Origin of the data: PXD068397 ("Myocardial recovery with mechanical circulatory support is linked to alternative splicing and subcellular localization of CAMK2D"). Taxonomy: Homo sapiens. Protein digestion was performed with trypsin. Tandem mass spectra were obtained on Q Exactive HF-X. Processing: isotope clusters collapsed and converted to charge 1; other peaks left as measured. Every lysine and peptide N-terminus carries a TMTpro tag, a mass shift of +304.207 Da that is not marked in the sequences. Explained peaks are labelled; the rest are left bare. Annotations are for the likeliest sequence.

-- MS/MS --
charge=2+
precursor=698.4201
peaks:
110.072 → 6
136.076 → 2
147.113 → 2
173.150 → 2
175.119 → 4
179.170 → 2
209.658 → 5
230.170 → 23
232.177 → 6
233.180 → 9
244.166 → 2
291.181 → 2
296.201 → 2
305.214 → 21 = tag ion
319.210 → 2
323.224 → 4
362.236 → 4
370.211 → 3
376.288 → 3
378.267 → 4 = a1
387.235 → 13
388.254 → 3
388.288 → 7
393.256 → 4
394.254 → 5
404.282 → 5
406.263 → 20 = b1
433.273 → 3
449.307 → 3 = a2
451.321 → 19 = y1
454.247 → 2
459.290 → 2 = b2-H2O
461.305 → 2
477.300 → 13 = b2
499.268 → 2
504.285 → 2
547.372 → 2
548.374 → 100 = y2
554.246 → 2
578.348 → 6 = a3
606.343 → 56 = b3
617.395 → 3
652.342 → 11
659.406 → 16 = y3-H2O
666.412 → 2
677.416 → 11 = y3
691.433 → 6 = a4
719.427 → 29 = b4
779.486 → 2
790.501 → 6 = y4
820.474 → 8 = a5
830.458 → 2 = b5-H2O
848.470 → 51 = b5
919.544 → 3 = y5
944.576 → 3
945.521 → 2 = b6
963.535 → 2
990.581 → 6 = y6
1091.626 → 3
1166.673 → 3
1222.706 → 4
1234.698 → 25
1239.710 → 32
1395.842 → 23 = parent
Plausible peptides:
1. TAEIEPK: very high, 99%
Modifications: only the fixed ones
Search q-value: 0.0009
Source protein: Basal cell adhesion molecule (BCAM, P50895)
Location: 452-458
Protein's organism: Homo sapiens
Observed mass: 1394.826 Da